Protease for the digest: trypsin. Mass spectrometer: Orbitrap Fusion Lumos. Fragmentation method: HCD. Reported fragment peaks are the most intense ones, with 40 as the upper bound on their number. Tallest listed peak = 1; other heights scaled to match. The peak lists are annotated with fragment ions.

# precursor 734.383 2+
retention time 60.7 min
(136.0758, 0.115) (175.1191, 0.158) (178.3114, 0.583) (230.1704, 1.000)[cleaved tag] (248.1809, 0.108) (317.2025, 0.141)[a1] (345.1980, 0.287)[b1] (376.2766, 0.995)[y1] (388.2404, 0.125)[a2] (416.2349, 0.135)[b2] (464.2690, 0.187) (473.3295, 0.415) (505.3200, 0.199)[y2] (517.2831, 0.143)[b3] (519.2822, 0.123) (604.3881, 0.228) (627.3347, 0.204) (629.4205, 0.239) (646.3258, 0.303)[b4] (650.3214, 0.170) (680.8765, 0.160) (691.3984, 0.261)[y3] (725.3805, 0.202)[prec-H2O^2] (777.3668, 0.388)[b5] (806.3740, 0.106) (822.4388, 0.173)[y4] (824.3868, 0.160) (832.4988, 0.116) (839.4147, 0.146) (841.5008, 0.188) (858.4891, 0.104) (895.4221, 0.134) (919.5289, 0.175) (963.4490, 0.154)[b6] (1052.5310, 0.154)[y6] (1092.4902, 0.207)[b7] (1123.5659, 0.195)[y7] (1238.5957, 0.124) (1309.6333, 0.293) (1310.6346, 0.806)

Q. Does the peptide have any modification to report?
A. Yes, record a TMT 6/10/11-plex tag on the N-terminus and a TMT 6/10/11-plex tag on K8.

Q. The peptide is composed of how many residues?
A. The peptide is 8 residues long.

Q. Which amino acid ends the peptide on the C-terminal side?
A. Lysine [K].

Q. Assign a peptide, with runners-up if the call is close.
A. [TMT6plex]-DATEMWEK[TMT6plex]
Reliability: 99%

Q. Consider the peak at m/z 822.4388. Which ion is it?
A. That peak, m/z 822.4388, is y4: the last 4 residues (MWEK), charge 1+.